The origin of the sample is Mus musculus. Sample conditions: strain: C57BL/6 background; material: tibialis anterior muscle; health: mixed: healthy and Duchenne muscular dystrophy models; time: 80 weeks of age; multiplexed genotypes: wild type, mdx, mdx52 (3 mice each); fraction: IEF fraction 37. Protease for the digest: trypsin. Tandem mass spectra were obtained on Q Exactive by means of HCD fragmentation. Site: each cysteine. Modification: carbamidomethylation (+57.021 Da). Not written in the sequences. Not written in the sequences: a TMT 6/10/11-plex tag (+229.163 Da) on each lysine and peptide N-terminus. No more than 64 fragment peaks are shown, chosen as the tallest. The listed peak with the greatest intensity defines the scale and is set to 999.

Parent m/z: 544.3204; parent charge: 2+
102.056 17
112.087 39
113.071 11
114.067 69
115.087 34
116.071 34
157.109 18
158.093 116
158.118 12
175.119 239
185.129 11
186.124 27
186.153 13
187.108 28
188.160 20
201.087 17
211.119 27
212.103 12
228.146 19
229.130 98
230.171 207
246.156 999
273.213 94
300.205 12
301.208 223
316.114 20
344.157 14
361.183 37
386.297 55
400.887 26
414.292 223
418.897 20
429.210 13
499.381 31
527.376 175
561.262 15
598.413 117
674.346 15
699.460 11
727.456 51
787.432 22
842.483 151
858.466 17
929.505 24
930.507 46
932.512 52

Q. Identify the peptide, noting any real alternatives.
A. ALLAEDAR
Estimated confidence: 0.99

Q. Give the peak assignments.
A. y1 = 175.119 | y2 = 246.156 | y3 = 361.183 | y5 = 561.262 | y6 = 674.346 | y7 = 787.432 | b1 = 301.208 | b2 = 414.292 | b3 = 527.376 | b4 = 598.413 | b5 = 727.456 | b6 = 842.483 | y1-H2O = 157.109 | y1-NH3 = 158.093 | y2-H2O = 228.146 | y2-NH3 = 229.130 | y3-NH3 = 344.157 | a1 = 273.213 | a2 = 386.297 | a3 = 499.381 | a5 = 699.460 | int LA = 185.129 | int AE = 201.087 | int AED = 316.114 | imm E = 102.056 | imm R-NH3 = 112.087 | tag ion = 230.171

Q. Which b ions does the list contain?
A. b1, b2, b3, b4, b5 and b6.